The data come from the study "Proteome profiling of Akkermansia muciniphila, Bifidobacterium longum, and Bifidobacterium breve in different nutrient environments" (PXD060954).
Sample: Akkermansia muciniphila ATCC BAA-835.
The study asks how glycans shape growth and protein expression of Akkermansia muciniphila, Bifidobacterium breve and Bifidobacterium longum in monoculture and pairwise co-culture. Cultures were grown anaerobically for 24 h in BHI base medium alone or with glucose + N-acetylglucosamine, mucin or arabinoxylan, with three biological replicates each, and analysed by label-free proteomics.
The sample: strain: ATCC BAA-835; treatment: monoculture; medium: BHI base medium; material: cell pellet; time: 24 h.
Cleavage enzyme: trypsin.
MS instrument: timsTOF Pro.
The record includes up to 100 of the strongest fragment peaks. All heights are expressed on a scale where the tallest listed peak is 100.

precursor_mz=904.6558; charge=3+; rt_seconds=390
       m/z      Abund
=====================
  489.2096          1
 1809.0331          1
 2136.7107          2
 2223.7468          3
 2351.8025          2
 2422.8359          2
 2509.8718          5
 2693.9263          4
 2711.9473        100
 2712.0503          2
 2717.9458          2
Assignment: AMSAQSSC(+57.02)SC(+57.02)GGQC(+57.02)DKENC(+57.02)DC(+57.02)DGK
Confidence: 0.60
Precursor neutral mass: 2710.946 Da
Explained peaks: 2711.9473 -> precursor, 2509.8718 -> y22, 2223.7468 -> y19, 2422.8359 -> y21, 2351.8025 -> y20, 2136.7107 -> y18, 489.2096 -> b5